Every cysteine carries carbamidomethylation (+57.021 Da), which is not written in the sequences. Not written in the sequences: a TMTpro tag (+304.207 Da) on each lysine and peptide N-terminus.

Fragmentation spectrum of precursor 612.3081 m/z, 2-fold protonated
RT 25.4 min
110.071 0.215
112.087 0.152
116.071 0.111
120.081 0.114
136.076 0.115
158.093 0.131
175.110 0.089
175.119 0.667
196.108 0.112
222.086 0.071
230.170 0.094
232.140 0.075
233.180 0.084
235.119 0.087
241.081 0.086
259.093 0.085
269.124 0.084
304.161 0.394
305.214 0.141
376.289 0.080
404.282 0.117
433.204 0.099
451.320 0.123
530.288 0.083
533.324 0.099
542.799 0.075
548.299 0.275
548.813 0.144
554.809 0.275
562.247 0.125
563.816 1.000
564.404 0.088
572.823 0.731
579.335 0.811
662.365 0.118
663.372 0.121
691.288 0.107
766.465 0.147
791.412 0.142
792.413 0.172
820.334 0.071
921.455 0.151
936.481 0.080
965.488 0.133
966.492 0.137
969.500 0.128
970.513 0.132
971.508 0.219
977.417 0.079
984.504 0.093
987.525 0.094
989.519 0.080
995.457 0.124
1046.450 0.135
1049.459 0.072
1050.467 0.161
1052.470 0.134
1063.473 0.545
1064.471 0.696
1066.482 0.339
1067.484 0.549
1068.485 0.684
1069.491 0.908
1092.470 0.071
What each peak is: 175.119 is y1 | 304.161 is y2 | 112.087 is R-17 immonium | 791.412 is b4 | 305.214 is intact tag | 158.093 is y1-17 | 562.247 is y4 | 662.365 is b3 | 404.282 is b1 | 691.288 is y5 | 533.324 is b2 | 433.204 is y3 | 376.289 is a1 | 820.334 is y6
Sequences that fit: {"VEEEEER": "99%"}
Theoretical neutral mass: 1222.6002 Da
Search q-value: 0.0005
Neutral mass: 1222.602 Da
Stretches of unproven order: none

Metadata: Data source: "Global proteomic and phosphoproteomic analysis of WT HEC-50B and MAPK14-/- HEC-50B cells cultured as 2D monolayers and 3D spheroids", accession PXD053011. Species sampled: Homo sapiens. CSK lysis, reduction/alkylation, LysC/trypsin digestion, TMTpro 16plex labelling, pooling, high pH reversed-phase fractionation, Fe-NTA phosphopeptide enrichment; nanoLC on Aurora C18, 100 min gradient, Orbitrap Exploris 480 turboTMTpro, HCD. The sample: strain: HEC-50B; material: cells; time: 12 days culture; extract: phosphopeptides (Fe-NTA enrichment); mixed conditions: wild type and MAPK14 knockout, 2D monolayer and 3D spheroid; fraction: 2. The digesting enzyme was trypsin. Note that the data were acquired on Orbitrap Exploris 480 with HCD fragmentation.